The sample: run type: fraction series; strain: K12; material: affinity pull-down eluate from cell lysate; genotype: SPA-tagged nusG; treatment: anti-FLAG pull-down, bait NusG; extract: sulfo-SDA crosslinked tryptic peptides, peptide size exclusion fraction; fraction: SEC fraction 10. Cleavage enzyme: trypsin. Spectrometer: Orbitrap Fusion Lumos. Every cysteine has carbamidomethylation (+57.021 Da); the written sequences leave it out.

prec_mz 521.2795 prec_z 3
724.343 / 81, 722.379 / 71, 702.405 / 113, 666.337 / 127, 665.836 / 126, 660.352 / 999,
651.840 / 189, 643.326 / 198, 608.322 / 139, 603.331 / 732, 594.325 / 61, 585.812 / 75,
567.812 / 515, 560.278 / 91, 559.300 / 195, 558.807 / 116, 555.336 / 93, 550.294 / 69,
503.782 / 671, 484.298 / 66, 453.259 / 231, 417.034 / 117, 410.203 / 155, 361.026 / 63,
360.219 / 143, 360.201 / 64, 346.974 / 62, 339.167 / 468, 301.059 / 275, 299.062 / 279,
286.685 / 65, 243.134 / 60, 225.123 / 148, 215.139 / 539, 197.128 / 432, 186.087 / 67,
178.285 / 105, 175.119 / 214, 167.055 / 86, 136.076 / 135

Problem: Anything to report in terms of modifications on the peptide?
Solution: Negative.

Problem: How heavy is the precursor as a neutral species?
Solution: 1560.817 Da, i.e. (m/z − 1.00728) × 3.

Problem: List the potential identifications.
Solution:
  ELNAQTWFAGLRR, 0.99

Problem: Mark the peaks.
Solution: 175.119 = y1, 186.087 = int NA, 215.139 = a2, 225.123 = b2-H2O, 243.134 = b2, 286.685 = y5 2+, 339.167 = b3-H2O, 360.219 = y6 2+, 410.203 = b4-H2O, 453.259 = y7 2+, 484.298 = y4-NH3, 503.782 = y8 2+, 555.336 = y5-NH3, 558.807 = y9-H2O 2+, 559.300 = y9-NH3 2+, 567.812 = y9 2+, 594.325 = y10-H2O 2+, 603.331 = y10 2+, 651.840 = y11-NH3 2+, 660.352 = y11 2+, 702.405 = y6-NH3

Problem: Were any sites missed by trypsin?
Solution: The number of missed sites is 1: after R12.

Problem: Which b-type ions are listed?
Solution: b2.